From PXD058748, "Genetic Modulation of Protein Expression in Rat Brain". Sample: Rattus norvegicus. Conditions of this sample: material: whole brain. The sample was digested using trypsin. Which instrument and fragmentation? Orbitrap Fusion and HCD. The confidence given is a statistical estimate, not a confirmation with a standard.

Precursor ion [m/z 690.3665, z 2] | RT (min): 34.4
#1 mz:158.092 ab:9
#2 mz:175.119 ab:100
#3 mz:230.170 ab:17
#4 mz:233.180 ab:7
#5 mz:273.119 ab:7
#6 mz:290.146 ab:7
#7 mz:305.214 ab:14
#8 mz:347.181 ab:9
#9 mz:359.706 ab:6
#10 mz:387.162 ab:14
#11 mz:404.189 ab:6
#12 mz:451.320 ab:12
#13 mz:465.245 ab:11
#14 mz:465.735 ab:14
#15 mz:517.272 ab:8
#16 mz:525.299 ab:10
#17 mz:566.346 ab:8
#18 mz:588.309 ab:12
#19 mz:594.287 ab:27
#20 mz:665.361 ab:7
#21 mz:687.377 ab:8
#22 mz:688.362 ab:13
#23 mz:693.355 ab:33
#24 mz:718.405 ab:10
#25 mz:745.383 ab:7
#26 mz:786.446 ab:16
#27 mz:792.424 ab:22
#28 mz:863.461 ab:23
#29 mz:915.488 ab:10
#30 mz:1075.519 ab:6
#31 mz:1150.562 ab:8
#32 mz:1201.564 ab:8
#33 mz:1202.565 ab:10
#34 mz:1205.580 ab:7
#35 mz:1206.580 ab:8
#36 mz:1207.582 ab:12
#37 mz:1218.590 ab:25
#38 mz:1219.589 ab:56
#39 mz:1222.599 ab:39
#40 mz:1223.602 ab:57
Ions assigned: 175.119: y1, 290.146: y2, 404.189: y3, 517.272: y4, 588.309: y5, 687.377: y6, 786.446: y7, 915.488: y8, 465.245: b1, 594.287: b2, 693.355: b3, 792.424: b4, 863.461: b5, 158.092: y1-NH3, 273.119: y2-NH3, 387.162: y3-NH3, 665.361: a3, 305.214: cleaved tag
Interpretation: (tmtpro)-C(cam)EVVALNDR
Confidence: 99%
PTMs: a TMTpro tag on the N-terminus and carbamidomethylation on C1
Formula: C51[13C]7H99N15[15N]2O19S
Calculated mass: 1378.7199 Da
Error: -1.1 ppm
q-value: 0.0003
From protein: Junctional adhesion molecule C (Jam3, Q68FQ2)
Residues: 115-123
Organism: Rattus norvegicus
Stretches of unproven order: none